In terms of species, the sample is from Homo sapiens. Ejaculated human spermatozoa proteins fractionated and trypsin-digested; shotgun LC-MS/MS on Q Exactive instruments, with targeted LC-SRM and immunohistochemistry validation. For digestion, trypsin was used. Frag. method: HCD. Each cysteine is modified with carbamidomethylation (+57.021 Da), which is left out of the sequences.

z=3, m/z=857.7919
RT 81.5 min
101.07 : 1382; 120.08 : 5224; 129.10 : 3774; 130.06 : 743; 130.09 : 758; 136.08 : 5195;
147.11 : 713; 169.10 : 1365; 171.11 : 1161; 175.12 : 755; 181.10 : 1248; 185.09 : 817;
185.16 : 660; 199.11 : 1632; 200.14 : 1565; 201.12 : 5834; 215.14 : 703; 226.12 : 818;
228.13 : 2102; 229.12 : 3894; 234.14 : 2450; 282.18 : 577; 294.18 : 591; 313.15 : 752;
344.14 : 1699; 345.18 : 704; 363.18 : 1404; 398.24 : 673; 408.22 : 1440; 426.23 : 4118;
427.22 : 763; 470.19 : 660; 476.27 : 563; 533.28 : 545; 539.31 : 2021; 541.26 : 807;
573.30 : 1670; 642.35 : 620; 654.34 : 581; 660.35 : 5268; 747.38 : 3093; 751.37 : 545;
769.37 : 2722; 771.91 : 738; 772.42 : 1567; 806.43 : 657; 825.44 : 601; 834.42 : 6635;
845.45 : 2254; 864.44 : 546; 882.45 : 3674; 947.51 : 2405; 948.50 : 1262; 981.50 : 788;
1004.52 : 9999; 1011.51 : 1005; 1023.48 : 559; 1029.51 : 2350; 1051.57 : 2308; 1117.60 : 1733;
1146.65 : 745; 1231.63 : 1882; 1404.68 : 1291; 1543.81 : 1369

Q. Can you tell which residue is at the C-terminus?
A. Residue: lysine (K).

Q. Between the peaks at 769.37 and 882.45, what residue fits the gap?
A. The residue matching the gap of 113.08 is leucine or isoleucine (L/I), residue mass 113.08.

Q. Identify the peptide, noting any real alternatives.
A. DLDSGPALLFPTLNLGLSSPSLESK (prob. 0.99)

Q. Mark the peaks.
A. y1 147.11, y2 234.14, y3 363.18, y4 476.27, y6 660.35, y7 747.38, y8 834.42, y9 947.51, y10 1004.52, y11 1117.60, y12 1231.63, y15^2 771.91, y16^2 845.45, b2 229.12, b3 344.14, b8 769.37, b9 882.45, b10 1029.51, y1-18 129.10, y1-17 130.09, y3-18 345.18, y6-18 642.35, b5-18 470.19, b8-18 751.37, b9-18 864.44, b10-18 1011.51, a2 201.12, internal PA 169.10, internal LG 171.11, internal PT-18 181.10, internal SP 185.09, internal PT 199.11, internal LN-28 200.14, internal TL 215.14, internal GPA 226.12, internal LN 228.13, internal PAL 282.18, internal SGPA 313.15, internal LNLG 398.24, internal PTLN 426.23, internal PTLNL 539.31, F immonium 120.08

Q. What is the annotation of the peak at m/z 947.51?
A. The identity of the m/z 947.51 peak is y9: the last 9 residues (LSSPSLESK), charge 1+.

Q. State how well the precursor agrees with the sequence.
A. The calculated m/z is 857.7899, so the error is +2.3 ppm.